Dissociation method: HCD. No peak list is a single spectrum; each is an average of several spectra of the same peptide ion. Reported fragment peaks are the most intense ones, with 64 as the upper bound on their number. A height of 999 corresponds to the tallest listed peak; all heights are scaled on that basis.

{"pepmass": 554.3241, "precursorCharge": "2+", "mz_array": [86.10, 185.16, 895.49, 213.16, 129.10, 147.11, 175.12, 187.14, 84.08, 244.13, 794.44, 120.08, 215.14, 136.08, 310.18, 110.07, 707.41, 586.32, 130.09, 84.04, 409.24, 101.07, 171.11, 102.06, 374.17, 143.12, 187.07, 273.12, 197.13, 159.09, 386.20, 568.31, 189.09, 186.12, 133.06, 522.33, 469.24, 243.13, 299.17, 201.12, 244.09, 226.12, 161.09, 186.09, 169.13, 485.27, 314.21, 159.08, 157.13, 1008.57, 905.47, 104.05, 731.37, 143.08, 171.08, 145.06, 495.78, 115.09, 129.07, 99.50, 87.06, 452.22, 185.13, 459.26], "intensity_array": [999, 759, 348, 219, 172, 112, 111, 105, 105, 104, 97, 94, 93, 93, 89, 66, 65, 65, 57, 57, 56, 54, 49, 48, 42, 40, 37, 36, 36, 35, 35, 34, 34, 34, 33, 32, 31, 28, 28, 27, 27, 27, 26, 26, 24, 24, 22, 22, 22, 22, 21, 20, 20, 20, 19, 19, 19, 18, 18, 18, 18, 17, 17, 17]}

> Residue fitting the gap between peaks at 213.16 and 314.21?
The interval measures 101.05 and matches threonine (T), residue mass 101.05.

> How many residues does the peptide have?
Residues: 10.

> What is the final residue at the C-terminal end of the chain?
Lysine, K.

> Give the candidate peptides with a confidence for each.
VITSGQLVYK
Match probability: 99%

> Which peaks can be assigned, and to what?
imm. Q-17: 84.04
imm. K-17: 84.08
imm. L/I: 86.10
imm. Q: 101.07
y1-18: 129.10
y1-17: 130.09
imm. Y: 136.08
SG internal: 145.06
y1: 147.11
TS-28 internal: 161.09
TS-18 internal: 171.08
a2: 185.16
GQ internal: 186.09
IT-28 internal: 187.14
TS internal: 189.09
IT-18 internal: 197.13
b2: 213.16
IT internal: 215.14
SGQ internal: 273.12
GQL internal: 299.17
y2: 310.18
b3: 314.21
TSGQ internal: 374.17
SGQL internal: 386.20
y3: 409.24
y9-18^2+: 495.78
y4: 522.33
b6-18: 568.31
b6: 586.32
y6: 707.41
y7: 794.44
y8: 895.49
y9: 1008.57

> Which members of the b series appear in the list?
b2, b3 and b6.

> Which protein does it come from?
Type IV methyl-directed restriction enzyme EcoKMrr (mrr, P24202), residues 47 to 56.

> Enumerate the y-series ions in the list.
y1, y2, y3, y4, y6, y7, y8 and y9.

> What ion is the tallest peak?
Peak at m/z 86.10, assigned imm. L/I: the immonium ion of leucine or isoleucine.